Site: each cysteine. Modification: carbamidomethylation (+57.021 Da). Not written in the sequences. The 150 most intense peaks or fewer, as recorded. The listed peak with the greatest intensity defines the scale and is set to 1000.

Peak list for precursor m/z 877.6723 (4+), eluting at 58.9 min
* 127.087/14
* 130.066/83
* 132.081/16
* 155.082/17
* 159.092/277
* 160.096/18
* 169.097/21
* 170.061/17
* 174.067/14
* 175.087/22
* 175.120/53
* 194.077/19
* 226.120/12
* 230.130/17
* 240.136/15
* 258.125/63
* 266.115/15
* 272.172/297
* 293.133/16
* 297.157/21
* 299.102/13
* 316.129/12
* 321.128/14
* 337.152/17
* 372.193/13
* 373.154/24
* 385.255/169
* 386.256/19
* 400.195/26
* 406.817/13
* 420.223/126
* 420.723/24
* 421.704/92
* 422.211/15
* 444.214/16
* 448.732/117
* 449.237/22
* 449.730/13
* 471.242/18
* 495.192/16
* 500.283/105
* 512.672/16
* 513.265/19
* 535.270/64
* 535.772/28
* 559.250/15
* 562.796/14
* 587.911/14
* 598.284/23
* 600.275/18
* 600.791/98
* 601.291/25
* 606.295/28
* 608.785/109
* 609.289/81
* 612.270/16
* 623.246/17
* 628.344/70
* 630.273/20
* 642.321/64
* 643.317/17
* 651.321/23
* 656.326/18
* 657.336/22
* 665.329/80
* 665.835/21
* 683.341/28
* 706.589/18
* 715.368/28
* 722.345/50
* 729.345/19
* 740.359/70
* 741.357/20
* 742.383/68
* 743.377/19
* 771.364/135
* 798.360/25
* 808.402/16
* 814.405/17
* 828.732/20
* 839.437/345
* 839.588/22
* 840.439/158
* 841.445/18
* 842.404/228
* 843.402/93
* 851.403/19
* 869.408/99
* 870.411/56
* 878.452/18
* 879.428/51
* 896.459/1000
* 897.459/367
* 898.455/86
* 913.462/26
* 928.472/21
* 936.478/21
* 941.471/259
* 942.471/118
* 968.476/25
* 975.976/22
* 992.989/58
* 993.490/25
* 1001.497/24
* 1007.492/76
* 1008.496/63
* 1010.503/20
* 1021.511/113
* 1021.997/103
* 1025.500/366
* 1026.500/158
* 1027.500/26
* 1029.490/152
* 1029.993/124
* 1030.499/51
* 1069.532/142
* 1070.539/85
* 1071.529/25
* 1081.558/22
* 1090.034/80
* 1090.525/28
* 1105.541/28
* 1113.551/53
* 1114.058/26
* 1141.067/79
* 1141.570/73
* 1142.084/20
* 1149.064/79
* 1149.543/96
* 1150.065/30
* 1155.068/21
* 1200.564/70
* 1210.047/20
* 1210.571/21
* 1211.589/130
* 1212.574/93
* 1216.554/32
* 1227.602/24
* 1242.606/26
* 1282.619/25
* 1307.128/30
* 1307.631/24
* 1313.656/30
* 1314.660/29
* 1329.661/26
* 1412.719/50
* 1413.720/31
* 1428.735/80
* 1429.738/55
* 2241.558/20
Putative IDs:
1) ARGDLEEAVQM(ox)LVEGKEEGPAAWEGPNQDLPR 0.90
Molecular formula: C149H235N43O53S
Calculated monoisotopic mass: 3506.6736 Da
Precursor error: -3.9 ppm
Matched intensity: 74%
From protein: CUE domain-containing protein 2 (CUEDC2, Q9H467)
Protein positions: 171-202
Protein's organism: Homo sapiens
Order not fixed by the main ion series: A1-D4, L5-E6, G15-E17, E18-G19, P20-A21
Annotation: int(GP-CO) (127.09) | int(GP) (155.08) | imm W (159.09) | imm W M+1 (160.10) | int(PA) (169.10) | y1 (175.12) | int(GPA) (226.12) | int(AW-CO) (230.13) | int(PAA) (240.14) | int(AW) (258.13) | y2 (272.17) | int(GPAA) (297.16) | int(WE) (316.13) | int(WEG) (373.15) | y3 (385.26) | y3 M+1 (386.26) | b4 (400.20) | y7++ (420.22) | y7++ M+1 (420.72) | b8++ (421.70) | y8++ (448.73) | y8++ M+1 (449.24) | b9++ (471.24) | y4 (500.28) | b10++ (535.27) | b10++ M+1 (535.77) | b11-NH3++ (600.28) | y10++ (606.30) | b11++ (608.79) | b11++ M+1 (609.29) | y5 (628.34) | b6 (642.32) | b12-H2O++ (656.33) | b12++ (665.33) | b12++ M+1 (665.84) | y6 (742.38) | b7 (771.36) | a8 (814.41) | y7 (839.44) | y7 M+1 (840.44) | y7 M+2 (841.45) | b8 (842.40) | b8 M+1 (843.40) | y8-NH3 (879.43) | y8 (896.46) | y8 M+1 (897.46) | y8 M+2 (898.46) | b17++ (936.48) | b9 (941.47) | b9 M+1 (942.47) | y18++ (975.98) | y9-H2O (1007.49) | y9-H2O M+1 (1008.50) | y9 (1025.50) | y9 M+1 (1026.50) | y9 M+2 (1027.50) | b19++ (1029.49) | b19++ M+1 (1029.99) | b19++ M+2 (1030.50) | b10 (1069.53) | b10 M+1 (1070.54) | y20++ (1090.03) | b21++ (1113.55) | b21++ M+1 (1114.06) | b22++ (1149.06) | y10 (1211.59) | b11 (1216.55) | y11 (1282.62) | b12 (1329.66) | b13 (1428.74) | b13 M+1 (1429.74)

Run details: Species sampled: Homo sapiens. Peptides were generated by digestion with trypsin. Fragmentation technique: HCD.